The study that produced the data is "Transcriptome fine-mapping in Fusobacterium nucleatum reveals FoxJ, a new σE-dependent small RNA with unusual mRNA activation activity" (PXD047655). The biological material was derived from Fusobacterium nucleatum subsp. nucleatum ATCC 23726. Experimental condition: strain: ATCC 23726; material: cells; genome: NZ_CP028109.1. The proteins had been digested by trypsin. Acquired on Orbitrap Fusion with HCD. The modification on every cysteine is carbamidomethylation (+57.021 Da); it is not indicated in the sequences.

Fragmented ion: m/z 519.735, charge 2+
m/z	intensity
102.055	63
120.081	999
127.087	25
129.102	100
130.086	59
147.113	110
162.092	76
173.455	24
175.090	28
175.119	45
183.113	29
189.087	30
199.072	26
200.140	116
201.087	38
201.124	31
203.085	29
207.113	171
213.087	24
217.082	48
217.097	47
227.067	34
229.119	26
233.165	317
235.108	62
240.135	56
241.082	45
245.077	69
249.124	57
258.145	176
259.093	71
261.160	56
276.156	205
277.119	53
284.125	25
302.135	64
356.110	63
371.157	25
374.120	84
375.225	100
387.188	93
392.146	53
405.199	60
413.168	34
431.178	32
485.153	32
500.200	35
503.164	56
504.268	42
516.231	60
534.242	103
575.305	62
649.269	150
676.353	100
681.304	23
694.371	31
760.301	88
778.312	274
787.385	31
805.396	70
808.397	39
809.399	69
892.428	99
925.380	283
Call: IFEDEEEK 99%
Molecular formula: C45H67N9O19; Theoretical neutral mass: 1037.4553 Da; Share of listed intensity explained: 68%; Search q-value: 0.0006; Protein's organism: Fusobacterium nucleatum; Neutral mass: 1037.455 Da
Matched peaks:
* 147.11 = y1
* 276.16 = y2
* 405.20 = y3
* 534.24 = y4
* 649.27 = y5
* 778.31 = y6
* 925.38 = y7
* 261.16 = b2
* 129.10 = y1-H2O
* 130.09 = y1-NH3
* 258.15 = y2-H2O
* 387.19 = y3-H2O
* 516.23 = y4-H2O
* 760.30 = y6-H2O
* 233.17 = a2
* 217.08 = internal ED-CO
* 227.07 = internal ED-H2O
* 241.08 = internal EE-H2O
* 245.08 = internal ED
* 249.12 = internal FE-CO
* 259.09 = internal EE
* 277.12 = internal FE
* 356.11 = internal EDE-H2O
* 374.12 = internal EDE
* 392.15 = internal FED
* 503.16 = internal EDEE
* 102.06 = imm. E
* 120.08 = imm. F